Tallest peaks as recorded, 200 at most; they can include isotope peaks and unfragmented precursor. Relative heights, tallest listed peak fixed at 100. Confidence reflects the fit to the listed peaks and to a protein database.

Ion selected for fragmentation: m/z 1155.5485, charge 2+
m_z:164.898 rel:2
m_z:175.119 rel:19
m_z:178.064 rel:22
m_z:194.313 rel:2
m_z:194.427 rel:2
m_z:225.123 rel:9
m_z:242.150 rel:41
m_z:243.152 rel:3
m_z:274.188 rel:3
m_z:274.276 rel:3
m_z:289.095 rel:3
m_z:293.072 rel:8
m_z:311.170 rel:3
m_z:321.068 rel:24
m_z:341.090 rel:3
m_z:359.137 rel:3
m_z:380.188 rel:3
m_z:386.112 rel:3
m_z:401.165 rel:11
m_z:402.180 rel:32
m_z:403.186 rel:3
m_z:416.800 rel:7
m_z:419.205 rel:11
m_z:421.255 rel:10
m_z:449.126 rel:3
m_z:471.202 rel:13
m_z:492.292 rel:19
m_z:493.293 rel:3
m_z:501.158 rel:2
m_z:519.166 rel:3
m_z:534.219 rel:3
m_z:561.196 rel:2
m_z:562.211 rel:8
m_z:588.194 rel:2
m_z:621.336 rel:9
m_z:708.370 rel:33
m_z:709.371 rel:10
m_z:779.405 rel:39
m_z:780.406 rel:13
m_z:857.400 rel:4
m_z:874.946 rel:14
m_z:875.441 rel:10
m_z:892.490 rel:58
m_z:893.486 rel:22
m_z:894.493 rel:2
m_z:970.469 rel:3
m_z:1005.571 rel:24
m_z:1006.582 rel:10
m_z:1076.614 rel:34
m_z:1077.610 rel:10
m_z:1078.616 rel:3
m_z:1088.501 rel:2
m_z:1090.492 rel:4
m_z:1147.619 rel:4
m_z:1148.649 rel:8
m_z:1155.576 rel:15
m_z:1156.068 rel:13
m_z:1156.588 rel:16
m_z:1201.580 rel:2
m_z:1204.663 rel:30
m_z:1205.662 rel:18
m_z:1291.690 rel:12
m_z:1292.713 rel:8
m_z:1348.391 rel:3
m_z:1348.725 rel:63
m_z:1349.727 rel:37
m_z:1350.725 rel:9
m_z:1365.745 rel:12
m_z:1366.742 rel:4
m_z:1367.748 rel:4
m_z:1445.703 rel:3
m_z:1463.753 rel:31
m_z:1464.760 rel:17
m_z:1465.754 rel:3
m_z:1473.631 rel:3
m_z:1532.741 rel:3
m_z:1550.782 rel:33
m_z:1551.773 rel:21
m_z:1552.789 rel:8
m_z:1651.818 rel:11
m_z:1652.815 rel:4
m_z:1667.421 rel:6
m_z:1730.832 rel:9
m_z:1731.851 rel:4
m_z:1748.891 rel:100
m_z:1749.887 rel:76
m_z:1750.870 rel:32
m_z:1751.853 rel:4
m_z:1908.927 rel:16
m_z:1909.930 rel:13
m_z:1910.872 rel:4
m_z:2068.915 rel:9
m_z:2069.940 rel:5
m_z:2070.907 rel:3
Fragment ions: 175.119 -> y(1); 274.188 -> y(2); 421.255 -> y(3); 492.292 -> y(4); 621.336 -> y(5); 708.370 -> y(6); 779.405 -> y(7); 892.490 -> y(8); 1005.571 -> y(9); 1076.614 -> y(10); 1204.663 -> y(12); 1291.690 -> y(13); 1348.725 -> y(14); 1463.753 -> y(15); 1550.782 -> y(16); 1651.818 -> y(17); 1748.891 -> y(18); 874.946 -> y(18)++; 1908.927 -> y(19); 242.150 -> b(2); 402.180 -> b(3); 562.211 -> b(4); 1090.492 -> y(21)-NH3++; 225.123 -> b(2)-NH3; 534.219 -> a(4); 289.095 -> internal-QC(cam); 293.072 -> internal-C(cam)C(cam)-CO; 321.068 -> internal-C(cam)C(cam); 359.137 -> internal-C(cam)PT; 401.165 -> internal-PTSD; 449.126 -> internal-QC(cam)C(cam); 519.166 -> internal-C(cam)C(cam)PT; 243.152 -> b(2) isotope; 403.186 -> b(3) isotope; 493.293 -> y(4) isotope; 709.371 -> y(6) isotope; 780.406 -> y(7) isotope; 875.441 -> y(18)++ isotope; 893.486 -> y(8) isotope; 894.493 -> y(8) 2nd isotope; 1006.582 -> y(9) isotope; 1077.610 -> y(10) isotope; 1078.616 -> y(10) 2nd isotope; 1205.662 -> y(12) isotope; 1349.727 -> y(14) isotope; 1350.725 -> y(14) 2nd isotope; 1464.760 -> y(15) isotope; 1465.754 -> y(15) 2nd isotope; 1551.773 -> y(16) isotope; 1552.789 -> y(16) 2nd isotope; 1652.815 -> y(17) isotope; 1749.887 -> y(18) isotope; 1909.930 -> y(19) isotope
What it could be:
- LQC(cam)C(cam)PTSDGSGAAILASEAFVR	firm, 99%
Precursor error: +1.9 ppm; Backbone bonds with an ion: 19 of 21; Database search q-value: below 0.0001; Order not fixed by the main ion series: L1-Q2, G11-A12

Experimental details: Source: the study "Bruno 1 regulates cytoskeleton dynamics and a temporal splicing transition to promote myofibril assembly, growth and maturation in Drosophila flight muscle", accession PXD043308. The biological source of the sample is Drosophila melanogaster. Sample conditions: material: flight muscle. Proteins were cut into peptides with trypsin. How were the spectra acquired? On Q Exactive HF, using HCD.